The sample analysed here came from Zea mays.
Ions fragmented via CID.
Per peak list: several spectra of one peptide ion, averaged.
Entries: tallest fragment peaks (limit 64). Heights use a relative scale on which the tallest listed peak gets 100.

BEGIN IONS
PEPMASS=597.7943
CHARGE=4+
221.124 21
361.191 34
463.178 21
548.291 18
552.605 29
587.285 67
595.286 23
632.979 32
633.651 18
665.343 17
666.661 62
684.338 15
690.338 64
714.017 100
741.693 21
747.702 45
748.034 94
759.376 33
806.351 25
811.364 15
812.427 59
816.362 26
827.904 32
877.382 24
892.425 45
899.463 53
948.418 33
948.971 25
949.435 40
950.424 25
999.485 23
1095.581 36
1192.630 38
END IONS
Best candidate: FTAATLEHGMHPPN(deam)APKPEWR (0.99)
Modified residues: deamidation on N14
Elemental formula: C108H158N30O30S
Share of listed intensity explained: 73%
Bonds covered: 15 of 20
Protein match: Phosphoenolpyruvate carboxylase 2 (PEP4, P51059)
Residues: 690-710
Organism: Zea mays
Order not shown by the fragments: G9-M10, P13-A15, P16-K17, W20-R21
Labelled peaks:
  714.017 y19^3
  748.034 y20^3 iso1
  587.285 y4
  690.338 y18^3
  666.661 y17^3
  812.427 y6
  747.702 y20^3
  892.425 y15^2
  1192.630 y10
  1095.581 y9
  361.191 y2
  759.376 y13^2
  827.904 y14^2
  632.979 y16^3
  948.971 y16^2
  595.286 y15^3
  999.485 y17^2
  221.124 a2
  633.651 b18^3
  548.291 y9^2
  665.343 y11^2